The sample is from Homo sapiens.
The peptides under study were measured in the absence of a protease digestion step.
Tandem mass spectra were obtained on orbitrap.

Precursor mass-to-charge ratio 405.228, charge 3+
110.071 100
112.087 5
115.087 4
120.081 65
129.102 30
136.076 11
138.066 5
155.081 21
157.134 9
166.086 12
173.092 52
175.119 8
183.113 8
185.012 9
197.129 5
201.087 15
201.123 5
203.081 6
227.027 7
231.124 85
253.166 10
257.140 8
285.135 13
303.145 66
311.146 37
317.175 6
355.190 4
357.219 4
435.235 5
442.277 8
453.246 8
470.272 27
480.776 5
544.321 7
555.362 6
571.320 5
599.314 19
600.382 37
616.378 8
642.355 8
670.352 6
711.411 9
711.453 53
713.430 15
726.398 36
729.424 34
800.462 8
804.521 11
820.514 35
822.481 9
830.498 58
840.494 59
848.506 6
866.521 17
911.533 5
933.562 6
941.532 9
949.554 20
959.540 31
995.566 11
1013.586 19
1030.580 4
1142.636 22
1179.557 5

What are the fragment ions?
| m/z | ion |
|---|---|
| 166.086 | y1 +F |
| 303.145 | y2 +H |
| 544.321 | y4 +IK |
| 1013.586 | y8 |
| 1142.636 | y9 +E |
| 201.087 | b2 +AE |
| 470.272 | b4 +LR |
| 670.352 | b6 +AE |
| 911.533 | b8 +IK |
| 285.135 | y2-H2O |
| 726.398 | y6-H2O |
| 453.246 | b4-NH3 |
| 1030.580 | b9-H2O |
| 173.092 | a2 |
| 442.277 | a4 |
| 642.355 | a6 |
| 110.071 | Imm-H |
| 112.087 | Imm-R-NH3 |
| 120.081 | Imm-F |

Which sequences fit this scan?
AELRAEIKHF - 99%

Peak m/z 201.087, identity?
The signal at m/z 201.087 is annotated b2: the first 2 residues (AE), charge 1+.

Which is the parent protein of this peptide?
SPATS2-like protein (SPATS2L, Q9NUQ6), residues 312 to 321.